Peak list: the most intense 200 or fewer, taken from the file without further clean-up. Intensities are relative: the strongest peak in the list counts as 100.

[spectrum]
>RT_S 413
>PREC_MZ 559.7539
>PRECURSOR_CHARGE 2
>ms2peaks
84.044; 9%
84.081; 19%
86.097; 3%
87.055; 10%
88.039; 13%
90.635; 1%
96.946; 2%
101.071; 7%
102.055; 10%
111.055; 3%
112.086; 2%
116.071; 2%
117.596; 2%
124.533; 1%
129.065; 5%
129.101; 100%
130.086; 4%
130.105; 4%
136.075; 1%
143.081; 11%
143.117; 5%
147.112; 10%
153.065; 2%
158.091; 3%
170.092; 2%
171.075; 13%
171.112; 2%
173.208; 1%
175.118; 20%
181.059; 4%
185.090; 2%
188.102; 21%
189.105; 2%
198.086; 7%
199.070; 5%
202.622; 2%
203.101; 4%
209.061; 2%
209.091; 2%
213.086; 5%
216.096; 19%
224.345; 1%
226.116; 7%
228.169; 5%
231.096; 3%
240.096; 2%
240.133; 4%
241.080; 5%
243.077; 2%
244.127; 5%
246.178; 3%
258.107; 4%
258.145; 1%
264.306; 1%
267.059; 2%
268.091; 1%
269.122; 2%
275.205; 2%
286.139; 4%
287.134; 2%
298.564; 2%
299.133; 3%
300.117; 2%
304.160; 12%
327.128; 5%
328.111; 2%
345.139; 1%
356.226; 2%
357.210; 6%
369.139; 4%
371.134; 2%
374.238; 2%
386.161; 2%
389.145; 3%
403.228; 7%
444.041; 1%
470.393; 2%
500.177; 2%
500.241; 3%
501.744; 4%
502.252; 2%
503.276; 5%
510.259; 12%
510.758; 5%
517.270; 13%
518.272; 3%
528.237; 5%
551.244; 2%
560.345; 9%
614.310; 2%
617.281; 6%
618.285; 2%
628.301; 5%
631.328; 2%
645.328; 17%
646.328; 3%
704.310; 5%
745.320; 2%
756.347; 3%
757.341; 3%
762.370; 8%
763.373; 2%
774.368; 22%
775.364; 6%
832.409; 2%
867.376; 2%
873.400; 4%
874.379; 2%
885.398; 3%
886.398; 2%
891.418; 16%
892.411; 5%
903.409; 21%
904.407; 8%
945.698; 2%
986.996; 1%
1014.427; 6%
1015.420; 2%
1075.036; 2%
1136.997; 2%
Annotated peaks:
175.118	y(1)
304.160	y(2)
403.228	y(3)
517.270	y(4)
645.328	y(5)
774.368	y(6)
903.409	y(7)
216.096	b(2)
345.139	b(3)
158.091	y(1)-NH3
287.134	y(2)-NH3
500.241	y(4)-NH3
628.301	y(5)-NH3
757.341	y(6)-NH3
885.398	y(7)-H2O
198.086	b(2)-H2O
199.070	b(2)-NH3
327.128	b(3)-H2O
328.111	b(3)-NH3
87.055	a(1)
188.102	a(2)
551.244	parent-NH3 2+
84.044	immonium E-H2O
101.071	immonium Q
102.055	immonium E
112.086	immonium R-NH3
189.105	a(2) isotope
518.272	y(4) isotope
646.328	y(5) isotope
775.364	y(6) isotope
886.398	y(7)-H2O isotope
904.407	y(7) isotope
Candidate: NTEEQNVER
Match confidence: 0.99
Competing matches: none close
Modifications: none | Elemental formula: C43H71N15O20 | Calculated mass: 1117.5000 Da | Backbone bonds with an ion: 7 of 8 | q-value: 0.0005 | Organism: Nitrospira moscoviensis | Neutral mass: 1117.493 Da | Residues the ladder does not order: N1-T2
Probably co-isolated: VKEMQEQVK, charge 2, m/z 559.79; its peaks: y(1) 147.112, b(2) 228.169, y(2) 246.178, b(3) 357.210, y(3) 374.238, y(4) 503.276, y(7) 891.418

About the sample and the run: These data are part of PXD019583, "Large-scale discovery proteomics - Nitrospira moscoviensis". Origin (species): Nitrospira moscoviensis. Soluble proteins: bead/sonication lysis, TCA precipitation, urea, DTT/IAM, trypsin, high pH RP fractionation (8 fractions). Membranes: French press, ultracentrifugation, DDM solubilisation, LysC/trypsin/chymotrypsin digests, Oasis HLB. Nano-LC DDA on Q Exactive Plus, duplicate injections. Recorded for this sample: run type: fraction series; strain: M-1; genome: NZ_CP011801.1; material: cells; medium: NOB mineral salts medium with nitrite; setting: membrane bioreactor, steady state; extract: soluble protein fraction, high pH reversed-phase fractionated; fraction: high pH fraction 1. The protease here was trypsin.